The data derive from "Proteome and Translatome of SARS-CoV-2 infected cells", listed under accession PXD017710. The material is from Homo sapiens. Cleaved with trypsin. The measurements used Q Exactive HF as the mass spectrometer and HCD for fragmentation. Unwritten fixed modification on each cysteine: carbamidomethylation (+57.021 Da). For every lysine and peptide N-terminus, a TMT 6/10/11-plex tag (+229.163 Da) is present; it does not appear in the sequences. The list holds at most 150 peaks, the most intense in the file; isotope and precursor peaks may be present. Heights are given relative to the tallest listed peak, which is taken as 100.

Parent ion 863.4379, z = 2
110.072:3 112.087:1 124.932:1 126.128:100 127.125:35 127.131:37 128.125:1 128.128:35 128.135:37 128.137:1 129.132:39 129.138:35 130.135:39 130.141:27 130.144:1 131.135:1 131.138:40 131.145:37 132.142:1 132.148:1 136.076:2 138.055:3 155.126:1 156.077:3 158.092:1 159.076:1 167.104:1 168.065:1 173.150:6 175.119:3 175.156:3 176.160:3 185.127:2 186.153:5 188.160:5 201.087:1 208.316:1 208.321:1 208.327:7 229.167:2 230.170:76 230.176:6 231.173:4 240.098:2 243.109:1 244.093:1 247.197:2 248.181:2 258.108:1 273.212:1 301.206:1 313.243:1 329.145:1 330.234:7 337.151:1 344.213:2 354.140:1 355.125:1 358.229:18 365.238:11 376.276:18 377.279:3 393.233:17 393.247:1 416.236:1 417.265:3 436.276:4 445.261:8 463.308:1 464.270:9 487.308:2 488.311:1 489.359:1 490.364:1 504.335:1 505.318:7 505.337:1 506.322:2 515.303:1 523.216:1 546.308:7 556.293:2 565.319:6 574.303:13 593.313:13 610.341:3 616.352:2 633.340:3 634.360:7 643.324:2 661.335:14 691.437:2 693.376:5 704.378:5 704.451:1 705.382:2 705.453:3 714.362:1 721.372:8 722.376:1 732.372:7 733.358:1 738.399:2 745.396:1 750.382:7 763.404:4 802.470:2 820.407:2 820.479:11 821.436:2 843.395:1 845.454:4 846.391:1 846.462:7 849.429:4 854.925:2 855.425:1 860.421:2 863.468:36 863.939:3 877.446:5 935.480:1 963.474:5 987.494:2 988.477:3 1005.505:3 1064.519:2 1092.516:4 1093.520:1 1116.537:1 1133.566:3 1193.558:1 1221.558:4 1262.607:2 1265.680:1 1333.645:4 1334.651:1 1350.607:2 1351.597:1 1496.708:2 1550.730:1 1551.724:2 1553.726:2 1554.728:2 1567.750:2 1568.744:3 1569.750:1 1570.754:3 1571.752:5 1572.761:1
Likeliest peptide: YAEQQNEEEK, probability 99%
Mods: only the fixed ones | Precursor error: -0.6 ppm | Bonds covered: 9 of 9 | Source protein: ATP-dependent RNA helicase DHX29 (DHX29, Q7Z478) | Residues: 236-245 | Organism: Homo sapiens | Stretches of unproven order: none
Annotated peaks: 126.128 tag reporter, 127.125 tag reporter, 127.131 tag reporter, 128.125 tag reporter, 128.128 tag reporter, 128.135 tag reporter, 128.137 tag reporter, 129.132 tag reporter, 129.138 tag reporter, 130.135 tag reporter, 130.141 tag reporter, 130.144 tag reporter, 131.135 tag reporter, 131.138 tag reporter, 131.145 tag reporter, 132.142 tag reporter isotope, 132.148 tag reporter isotope, 136.076 immonium Y, 230.170 whole tag, 231.173 whole tag isotope, 329.145 int(AEQ), 365.238 a1, 376.276 y1, 377.279 y1 isotope, 393.233 b1, 436.276 a2, 464.270 b2, 487.308 y2-H2O, 488.311 y2-H2O isotope, 505.318 y2, 506.322 y2 isotope, 565.319 a3, 593.313 b3, 616.352 y3-H2O, 634.360 y3, 693.376 a4, 721.372 b4, 722.376 b4 isotope, 745.396 y4-H2O, 763.404 y4, 821.436 a5, 849.429 b5, 854.925 prec-NH3 2+, 855.425 prec-NH3 2+ isotope, 860.421 y5-NH3, 877.446 y5, 935.480 a6, 963.474 b6, 987.494 y6-H2O, 988.477 y6-NH3, 1005.505 y6, 1064.519 a7, 1092.516 b7, 1093.520 b7 isotope, 1116.537 y7-NH3, 1133.566 y7, 1193.558 a8, 1221.558 b8, 1262.607 y8, 1333.645 y9, 1334.651 y9 isotope, 1350.607 b9